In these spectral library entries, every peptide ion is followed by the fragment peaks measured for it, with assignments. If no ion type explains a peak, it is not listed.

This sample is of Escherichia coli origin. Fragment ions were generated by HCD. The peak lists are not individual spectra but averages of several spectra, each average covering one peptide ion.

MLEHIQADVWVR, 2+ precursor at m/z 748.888
159.092 : 43 immonium W
175.119 : 39 y1+
217.138 : 40 a2+
223.155 : 22 int. HI-CO
243.134 : 11 int. LE
245.133 : 12 b2+
249.098 : 24 int. EH-H2O
251.151 : 16 int. HI
267.109 : 31 int. EH
483.238 : 23 a4+
511.231 : 42 b4+
559.337 : 64 y4+
562.304 : 31 y9++
596.327 : 14 a5+
624.315 : 13 b5+
674.363 : 15 y5+
745.403 : 32 y6+
855.443 : 12 y7-H2O+
856.431 : 14 y7-NH3+
873.460 : 100 y7+
938.442 : 12 b8+
986.544 : 74 y8+
1123.606 : 22 y9+
1252.639 : 16 y10+
Match probability: 99%